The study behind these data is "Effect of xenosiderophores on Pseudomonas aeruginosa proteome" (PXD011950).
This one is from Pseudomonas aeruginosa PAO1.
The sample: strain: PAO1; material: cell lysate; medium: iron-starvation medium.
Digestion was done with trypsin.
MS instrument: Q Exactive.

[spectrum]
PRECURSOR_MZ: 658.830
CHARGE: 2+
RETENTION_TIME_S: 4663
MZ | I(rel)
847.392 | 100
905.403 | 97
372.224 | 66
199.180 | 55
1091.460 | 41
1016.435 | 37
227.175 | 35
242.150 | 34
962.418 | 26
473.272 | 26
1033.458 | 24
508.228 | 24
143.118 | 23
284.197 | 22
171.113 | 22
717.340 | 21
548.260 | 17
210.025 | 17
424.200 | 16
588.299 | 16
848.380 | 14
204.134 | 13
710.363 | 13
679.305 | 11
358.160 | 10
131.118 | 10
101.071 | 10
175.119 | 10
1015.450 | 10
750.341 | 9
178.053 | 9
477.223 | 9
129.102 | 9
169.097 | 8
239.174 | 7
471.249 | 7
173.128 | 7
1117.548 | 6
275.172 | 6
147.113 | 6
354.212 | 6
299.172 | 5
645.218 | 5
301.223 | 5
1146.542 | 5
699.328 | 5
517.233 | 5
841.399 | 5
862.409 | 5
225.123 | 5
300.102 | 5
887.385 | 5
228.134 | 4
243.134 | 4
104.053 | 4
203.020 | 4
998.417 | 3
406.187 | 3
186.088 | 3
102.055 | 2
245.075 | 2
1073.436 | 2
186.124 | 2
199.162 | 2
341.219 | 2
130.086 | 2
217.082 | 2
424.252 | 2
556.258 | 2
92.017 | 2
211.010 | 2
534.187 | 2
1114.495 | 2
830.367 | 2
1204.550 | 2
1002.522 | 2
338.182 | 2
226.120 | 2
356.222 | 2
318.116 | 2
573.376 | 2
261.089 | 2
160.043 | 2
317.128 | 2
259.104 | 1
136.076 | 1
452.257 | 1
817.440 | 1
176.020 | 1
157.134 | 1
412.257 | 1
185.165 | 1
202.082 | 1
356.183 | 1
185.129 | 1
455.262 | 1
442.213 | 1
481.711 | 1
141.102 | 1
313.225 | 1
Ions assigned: Imm-Q (101.071), Imm-E (102.055), Imm-M (104.053), y(1)-H2O (129.102), y(1)-NH3 (130.086), PA-CO internal (141.102), a(2) (143.118), y(1) (147.113), PA internal (169.097), b(2) (171.113), QG internal (186.088), y(2)-H2O (186.124), LI-CO internal (199.180), y(2) (204.134), DT internal (217.082), PAG internal (226.120), LI internal (227.175), IQ internal (242.150), ED internal (245.075), ME internal (261.089), y(3) (275.172), b(3) (284.197), IQG internal (299.172), QGM internal (317.128), y(4)-H2O (354.212), y(4) (372.224), b(4) (412.257), y(5)-H2O (455.262), y(5) (473.272), y(10)-H2O^2+ (508.228), y(10)^2+ (517.233), y(6) (588.299), y(7)-H2O (699.328), y(7) (717.340), y(8)-H2O (830.367), y(8) (848.380), y(9)-H2O (887.385), y(9) (905.403), y(10)-H2O (1015.450), y(10)-NH3 (1016.435), y(10) (1033.458), y(11) (1146.542)
ID: GLIQGMEDTPAGK [99%]
Modifications: none | Elemental formula: C55H93N15O20S | Calculated mass: 1315.6442 Da | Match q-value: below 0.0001 | From protein: Elongation factor G 2 (fusB, Q9I244) | Residues: 638-650 | Residues whose order the peaks leave open: G1-L2